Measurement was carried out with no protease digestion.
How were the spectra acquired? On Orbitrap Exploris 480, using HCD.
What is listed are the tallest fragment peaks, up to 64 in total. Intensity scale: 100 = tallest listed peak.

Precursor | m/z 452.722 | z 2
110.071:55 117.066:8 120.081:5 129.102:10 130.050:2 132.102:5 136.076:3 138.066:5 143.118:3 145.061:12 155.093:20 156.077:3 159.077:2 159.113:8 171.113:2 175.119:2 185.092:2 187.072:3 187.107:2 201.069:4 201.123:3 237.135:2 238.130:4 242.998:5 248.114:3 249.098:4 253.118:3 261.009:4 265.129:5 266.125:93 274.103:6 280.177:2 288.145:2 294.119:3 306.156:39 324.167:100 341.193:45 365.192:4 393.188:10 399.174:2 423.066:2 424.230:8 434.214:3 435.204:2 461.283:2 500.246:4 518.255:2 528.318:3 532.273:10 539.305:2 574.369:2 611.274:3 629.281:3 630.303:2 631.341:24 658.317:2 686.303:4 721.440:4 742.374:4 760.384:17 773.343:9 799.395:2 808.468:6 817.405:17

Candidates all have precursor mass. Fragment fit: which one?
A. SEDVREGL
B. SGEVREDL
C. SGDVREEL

B - SGEVREDL. Matched b and y fragment ions: 3 for A, 9 for B and 5 for C.

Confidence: very high
Peak identities:
631.341	y5
817.405	y7
760.384	y6
145.061	b2
532.273	y4
773.343	b7
117.066	a2
274.103	b3
132.102	y1
742.374	y6-H2O
799.395	y7-H2O
658.317	b6